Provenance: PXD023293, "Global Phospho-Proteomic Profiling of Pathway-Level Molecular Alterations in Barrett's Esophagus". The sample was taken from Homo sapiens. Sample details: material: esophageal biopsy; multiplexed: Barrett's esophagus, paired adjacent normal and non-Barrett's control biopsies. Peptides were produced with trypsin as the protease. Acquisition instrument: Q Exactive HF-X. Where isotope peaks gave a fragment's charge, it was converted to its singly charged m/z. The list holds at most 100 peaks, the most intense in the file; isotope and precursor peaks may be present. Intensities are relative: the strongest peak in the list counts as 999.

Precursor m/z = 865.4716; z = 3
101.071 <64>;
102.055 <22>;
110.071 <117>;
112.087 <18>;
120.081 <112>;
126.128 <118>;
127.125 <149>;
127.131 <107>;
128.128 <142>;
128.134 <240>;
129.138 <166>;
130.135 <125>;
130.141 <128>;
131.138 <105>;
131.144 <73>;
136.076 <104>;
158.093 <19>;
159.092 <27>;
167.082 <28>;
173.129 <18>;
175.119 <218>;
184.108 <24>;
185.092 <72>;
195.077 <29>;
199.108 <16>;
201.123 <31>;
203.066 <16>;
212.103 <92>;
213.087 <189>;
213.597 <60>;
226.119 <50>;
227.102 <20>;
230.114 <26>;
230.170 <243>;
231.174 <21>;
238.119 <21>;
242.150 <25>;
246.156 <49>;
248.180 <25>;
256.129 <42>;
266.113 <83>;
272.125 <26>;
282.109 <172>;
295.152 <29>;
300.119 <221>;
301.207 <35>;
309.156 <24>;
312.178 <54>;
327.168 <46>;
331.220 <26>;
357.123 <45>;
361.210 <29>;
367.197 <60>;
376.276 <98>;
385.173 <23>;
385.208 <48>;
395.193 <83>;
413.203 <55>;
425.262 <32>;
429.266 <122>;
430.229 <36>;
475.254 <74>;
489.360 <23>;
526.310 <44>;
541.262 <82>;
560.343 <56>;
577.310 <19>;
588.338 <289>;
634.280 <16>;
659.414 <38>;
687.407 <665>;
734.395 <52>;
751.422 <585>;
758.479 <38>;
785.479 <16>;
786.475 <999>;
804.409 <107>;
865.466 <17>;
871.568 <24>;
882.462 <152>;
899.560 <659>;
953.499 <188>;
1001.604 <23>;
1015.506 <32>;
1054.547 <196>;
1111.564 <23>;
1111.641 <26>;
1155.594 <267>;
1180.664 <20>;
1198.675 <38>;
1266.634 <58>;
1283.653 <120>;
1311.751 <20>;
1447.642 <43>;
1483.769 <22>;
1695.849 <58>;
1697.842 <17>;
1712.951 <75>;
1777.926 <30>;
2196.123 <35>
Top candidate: (tmt)-MNLVVIPDSLQTTAMPQTLHR (prob. 99%)
Theoretical neutral mass: 2593.3923 Da | Explained intensity: 84% | Bonds covered: 18 of 20 | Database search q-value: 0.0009 | Organism: Homo sapiens | Residues the ladder does not order: P7-D8, P16-Q17
Peaks accounted for: 101.071 Q immonium, 110.071 H immonium, 112.087 R-NH3 immonium, 126.128 tag reporter, 127.125 tag reporter, 127.131 tag reporter, 128.128 tag reporter, 128.134 tag reporter, 129.138 tag reporter, 130.135 tag reporter, 130.141 tag reporter, 131.138 tag reporter, 131.144 tag reporter, 158.093 y1-NH3+, 173.129 internal SL-CO, 175.119 y1+, 185.092 internal PD-CO, 201.123 internal SL, 203.066 internal DS, 212.103 internal QT-H2O, 213.087 internal PD, 226.119 internal PQ, 230.114 internal QT, 230.170 tag ion, 231.174 tag ion M+1, 242.150 internal LQ, 282.109 internal PDS-H2O, 295.152 y2-NH3+, 300.119 internal PDS, 309.156 internal PQT-H2O, 312.178 y2+, 327.168 internal PQT, 361.210 b1+, 413.203 internal IPDS, 425.262 y3+, 430.229 internal SLQT, 475.254 b2+, 526.310 y4+, 541.262 internal PDSLQ, 560.343 a3+, 577.310 internal PQTLH, 588.338 b3+, 659.414 a4+, 687.407 b4+, 734.395 y6-NH3+, 751.422 y6+, 758.479 a5+, 786.475 b5+, 865.466 parent+++, 871.568 a6+, 882.462 y7+, 899.560 b6+, 953.499 y8+, 1054.547 y9+, 1111.641 b8+, 1155.594 y10+, 1180.664 b9-H2O+, 1198.675 b9+, 1266.634 y11-NH3+, 1283.653 y11+, 1311.751 b10+, 1483.769 y13+, 1695.849 y15+, 1712.951 b14+